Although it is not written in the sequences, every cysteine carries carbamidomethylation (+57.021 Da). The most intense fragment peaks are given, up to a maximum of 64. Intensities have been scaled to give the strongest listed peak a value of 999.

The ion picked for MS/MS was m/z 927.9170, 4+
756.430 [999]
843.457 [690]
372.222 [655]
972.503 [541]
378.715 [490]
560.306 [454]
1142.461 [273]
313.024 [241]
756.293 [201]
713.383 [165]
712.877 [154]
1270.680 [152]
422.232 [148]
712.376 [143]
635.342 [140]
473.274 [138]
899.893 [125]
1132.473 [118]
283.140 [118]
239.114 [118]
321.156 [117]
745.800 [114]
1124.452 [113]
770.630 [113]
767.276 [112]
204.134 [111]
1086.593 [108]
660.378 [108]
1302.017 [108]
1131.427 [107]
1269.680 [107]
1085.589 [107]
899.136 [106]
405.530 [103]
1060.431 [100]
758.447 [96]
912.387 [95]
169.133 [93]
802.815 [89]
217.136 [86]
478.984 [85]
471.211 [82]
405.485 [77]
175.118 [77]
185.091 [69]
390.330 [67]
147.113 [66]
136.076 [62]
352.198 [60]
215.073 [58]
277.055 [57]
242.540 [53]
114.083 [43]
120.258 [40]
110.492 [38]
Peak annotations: 147.113 [y1+]; 204.134 [y2+]; 372.222 [y4+]; 473.274 [y5+]; 560.306 [y6+]; 756.430 [y8+]; 378.715 [y8++]; 843.457 [y9+]; 422.232 [y9++]; 972.503 [y10+]; 1085.589 [y11+]; 1269.680 [y13+]; 635.342 [y13++]; 712.376 [y15++]; 185.091 [int. PS]; 283.140 [int. PGQ]; 712.877 [y15++ isotope]; 713.383 [y15++ 2nd isotope]; 1086.593 [y11+ isotope]; 1270.680 [y13+ isotope]
Shortlist:
1. [Acetyl]-HLCDVEIPGQGPMCESNSTMPGPSLESPVSTPAGK	0.90
Elemental formula: C154H246N42O56S4 | Theoretical neutral mass: 3707.6576 Da | Matched intensity: 61% | Cleavages seen: 11 of 34 | Neutral mass: 3707.639 Da

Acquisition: The sample was taken from Homo sapiens. Peptides were fragmented with HCD.